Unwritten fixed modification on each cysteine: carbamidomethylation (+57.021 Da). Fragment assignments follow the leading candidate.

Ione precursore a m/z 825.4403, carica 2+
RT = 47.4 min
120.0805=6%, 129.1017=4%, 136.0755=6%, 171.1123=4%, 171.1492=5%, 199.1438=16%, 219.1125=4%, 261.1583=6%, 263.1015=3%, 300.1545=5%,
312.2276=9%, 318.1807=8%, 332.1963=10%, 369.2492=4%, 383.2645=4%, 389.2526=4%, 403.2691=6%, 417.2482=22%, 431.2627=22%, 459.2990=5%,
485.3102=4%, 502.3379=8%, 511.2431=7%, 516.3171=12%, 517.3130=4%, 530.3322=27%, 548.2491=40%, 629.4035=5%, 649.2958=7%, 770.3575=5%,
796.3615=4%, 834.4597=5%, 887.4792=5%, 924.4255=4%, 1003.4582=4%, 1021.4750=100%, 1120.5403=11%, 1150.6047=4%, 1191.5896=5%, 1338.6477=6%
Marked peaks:
- 1021.4750: y10
- 548.2491: y5
- 530.3322: b5
- 431.2627: int(VIFA)
- 199.1438: b2
- 1120.5403: y11
- 332.1963: int(IFA)
- 312.2276: b3
- 502.3379: a5
- 318.1807: int(FAV)
- 649.2958: y6
- 511.2431: y10 2+
- 1338.6477: y13
- 120.0805: Imm-F
- 261.1583: int(IF)
- 171.1492: a2
- 1191.5896: y12
- 629.4035: b6
- 459.2990: b4
- 219.1125: int(FA)
- 129.1017: y1-H2O
- 171.1123: int(AV)
- 1003.4582: y10-H2O
- 796.3615: y7
- 924.4255: y9
Peptide call: VVIFAVPGAFTPGCSK
Assignment confidence: confident
Also possible: -
Modified residues: only the fixed ones
Formula: C77H120N18O20S
Calculated monoisotopic mass: 1648.8647 Da
Error: +0.8 ppm
Share of listed intensity explained: 78%
Bonds covered: 9 of 15

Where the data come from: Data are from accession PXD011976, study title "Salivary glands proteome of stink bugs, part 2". Biological source: Nezara viridula. Proteins were subjected to digestion with trypsin. The measurements were made on Q Exactive Plus.